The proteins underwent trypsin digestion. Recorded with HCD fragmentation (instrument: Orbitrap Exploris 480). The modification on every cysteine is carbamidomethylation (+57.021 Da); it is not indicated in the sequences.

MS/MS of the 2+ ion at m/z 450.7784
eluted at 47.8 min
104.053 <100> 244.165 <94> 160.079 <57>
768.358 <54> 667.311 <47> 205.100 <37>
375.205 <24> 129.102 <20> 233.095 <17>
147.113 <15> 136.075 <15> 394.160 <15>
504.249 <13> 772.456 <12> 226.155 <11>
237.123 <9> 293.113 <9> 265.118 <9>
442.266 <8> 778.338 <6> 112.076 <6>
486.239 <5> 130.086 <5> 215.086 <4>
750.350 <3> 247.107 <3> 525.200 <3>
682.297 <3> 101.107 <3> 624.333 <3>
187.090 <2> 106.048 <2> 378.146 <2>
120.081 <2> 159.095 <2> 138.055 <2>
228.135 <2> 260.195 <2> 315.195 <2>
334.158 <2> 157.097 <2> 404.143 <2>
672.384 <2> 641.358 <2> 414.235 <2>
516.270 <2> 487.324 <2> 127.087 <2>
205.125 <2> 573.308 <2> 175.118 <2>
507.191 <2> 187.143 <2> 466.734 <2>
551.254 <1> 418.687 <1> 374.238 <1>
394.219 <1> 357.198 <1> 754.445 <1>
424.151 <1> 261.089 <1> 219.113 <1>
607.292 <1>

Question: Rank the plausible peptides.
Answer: KGLDINLK (confidence 99%)

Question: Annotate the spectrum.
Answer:
mz,ion
244.165,y4(2+)
129.102,y1-H2O
147.113,y1
772.456,y7
442.266,parent-NH3(2+)
130.086,y1-NH3
101.107,a1
624.333,b6-NH3
260.195,y2
641.358,b6
414.235,b4
487.324,y4
374.238,y3
754.445,b7
Apparently also in the isolation window: MTYEMPK/2 at m/z 450.20, with b2 233.095, y3 375.205, y4 504.249, b4 525.200, y5 667.311, y6 768.358